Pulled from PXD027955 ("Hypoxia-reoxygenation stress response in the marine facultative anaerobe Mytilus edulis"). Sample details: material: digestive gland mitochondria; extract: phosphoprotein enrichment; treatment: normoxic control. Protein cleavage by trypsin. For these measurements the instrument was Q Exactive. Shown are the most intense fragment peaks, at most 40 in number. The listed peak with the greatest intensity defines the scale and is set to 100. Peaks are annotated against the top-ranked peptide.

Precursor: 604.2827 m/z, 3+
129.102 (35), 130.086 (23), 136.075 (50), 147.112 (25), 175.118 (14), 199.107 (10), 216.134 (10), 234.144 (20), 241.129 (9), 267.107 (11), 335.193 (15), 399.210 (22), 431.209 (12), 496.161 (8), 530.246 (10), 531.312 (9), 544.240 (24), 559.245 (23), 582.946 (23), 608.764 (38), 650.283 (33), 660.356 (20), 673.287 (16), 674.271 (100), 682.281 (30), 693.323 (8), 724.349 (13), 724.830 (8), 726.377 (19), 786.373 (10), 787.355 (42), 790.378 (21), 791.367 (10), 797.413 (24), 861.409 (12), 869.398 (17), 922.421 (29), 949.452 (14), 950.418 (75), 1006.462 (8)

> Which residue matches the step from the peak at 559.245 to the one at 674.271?
Peak-to-peak difference 115.026; matches aspartate (D), residue mass 115.027.

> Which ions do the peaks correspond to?
  129.102 y1-H2O
  130.086 y1-NH3
  136.075 imm. Y
  147.112 y1
  216.134 y2-H2O
  234.144 y2
  241.129 b2-NH3
  267.107 int(HE)
  335.193 y3
  399.210 y7-CH4SO++
  431.209 y7++
  531.312 y5-CH4SO
  544.240 b9++
  559.245 b5
  582.946 p-CH4SO+++
  608.764 b10++
  660.356 y6-CH4SO
  674.271 b6
  682.281 b11++
  724.349 y6
  787.355 b7
  797.413 y7-CH4SO
  861.409 y7
  922.421 a8
  950.418 b8
  1006.462 y8-H2O

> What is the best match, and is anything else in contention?
TREGN(deam)DLYHEM(ox)ITSK, very likely, 95%

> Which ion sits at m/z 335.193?
m/z 335.193 is due to y3, that is, the last 3 residues (TSK), charge 1+.

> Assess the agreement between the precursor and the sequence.
m/z calculated: 604.2807. Resulting error: +3.3 ppm.

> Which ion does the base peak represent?
m/z 674.271 is identified as b6, representing the first 6 residues (TREGND), charge 1+.